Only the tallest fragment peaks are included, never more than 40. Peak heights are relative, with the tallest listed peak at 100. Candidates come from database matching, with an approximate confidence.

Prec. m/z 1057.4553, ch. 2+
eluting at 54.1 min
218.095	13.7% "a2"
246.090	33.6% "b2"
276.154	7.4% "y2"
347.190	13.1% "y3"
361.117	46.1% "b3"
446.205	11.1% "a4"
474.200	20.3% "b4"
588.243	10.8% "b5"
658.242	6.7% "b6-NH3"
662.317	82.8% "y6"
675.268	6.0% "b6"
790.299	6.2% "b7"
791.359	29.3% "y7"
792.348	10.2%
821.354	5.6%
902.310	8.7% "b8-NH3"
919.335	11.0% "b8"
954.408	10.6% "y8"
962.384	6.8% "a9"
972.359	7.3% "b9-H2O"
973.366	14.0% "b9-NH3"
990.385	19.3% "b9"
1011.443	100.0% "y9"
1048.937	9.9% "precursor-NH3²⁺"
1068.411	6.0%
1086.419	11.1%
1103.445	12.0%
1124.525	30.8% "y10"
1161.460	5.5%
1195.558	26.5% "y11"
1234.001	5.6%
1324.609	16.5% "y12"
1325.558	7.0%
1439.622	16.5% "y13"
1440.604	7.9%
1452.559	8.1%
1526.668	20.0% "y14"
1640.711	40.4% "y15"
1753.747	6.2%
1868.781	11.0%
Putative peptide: NMDINSDEAIGYEPSMAEK
Estimated confidence: almost certain
Cleavages seen: 14 of 18
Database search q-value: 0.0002
Protein: Pre-mRNA-splicing factor spp42 (spp42, O14187)
Protein's organism: Schizosaccharomyces pombe
Order taken from the database: N1-M2, P14-M16, E18-K19

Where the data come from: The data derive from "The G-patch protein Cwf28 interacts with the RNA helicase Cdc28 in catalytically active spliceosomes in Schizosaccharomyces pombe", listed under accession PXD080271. The sample was obtained from Schizosaccharomyces pombe. Experimental condition: strain: h- cwf28-TAP::KanMX4; genotype: Cwf28 C-terminally TAP-tagged; material: tandem affinity purification eluate from cells; treatment: bait: Cwf28-TAP; medium: YE + 5S, 32 °C; extract: tandem affinity purification, tryptic digest. The proteins were cleaved with trypsin. The instrument in this experiment was LTQ Orbitrap Elite; ions were fragmented by HCD.